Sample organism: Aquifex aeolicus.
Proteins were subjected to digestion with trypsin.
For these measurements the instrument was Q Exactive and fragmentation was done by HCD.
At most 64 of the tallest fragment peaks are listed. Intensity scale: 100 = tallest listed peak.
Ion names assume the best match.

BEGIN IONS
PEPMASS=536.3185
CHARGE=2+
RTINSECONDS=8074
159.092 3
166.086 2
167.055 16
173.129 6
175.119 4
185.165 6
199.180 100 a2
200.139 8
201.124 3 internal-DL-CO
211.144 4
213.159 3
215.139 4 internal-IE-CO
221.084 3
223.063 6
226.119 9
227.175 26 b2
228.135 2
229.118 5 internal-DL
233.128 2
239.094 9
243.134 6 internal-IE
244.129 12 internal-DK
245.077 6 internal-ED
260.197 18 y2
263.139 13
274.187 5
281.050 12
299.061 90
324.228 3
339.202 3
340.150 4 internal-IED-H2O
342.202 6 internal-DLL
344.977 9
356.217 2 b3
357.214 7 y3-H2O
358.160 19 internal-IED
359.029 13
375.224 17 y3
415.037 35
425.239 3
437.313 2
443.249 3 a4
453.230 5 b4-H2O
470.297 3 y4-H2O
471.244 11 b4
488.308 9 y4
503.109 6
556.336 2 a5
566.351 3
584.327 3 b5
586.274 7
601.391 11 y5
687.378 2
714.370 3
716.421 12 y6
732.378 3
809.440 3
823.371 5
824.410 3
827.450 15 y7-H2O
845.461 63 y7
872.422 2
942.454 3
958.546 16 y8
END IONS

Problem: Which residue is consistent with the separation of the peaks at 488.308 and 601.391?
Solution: Observed difference: 113.083. Matching residue: leucine or isoleucine (L/I). Residue mass: 113.084.

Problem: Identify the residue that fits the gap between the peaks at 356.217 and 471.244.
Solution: The separation is 115.027, consistent with aspartate (D) at residue mass 115.027.

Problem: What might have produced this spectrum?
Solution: LIEDLLDKI - firm

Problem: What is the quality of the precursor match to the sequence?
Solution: The calculated m/z equals 536.3184; accordingly, the error equals +0.1 ppm.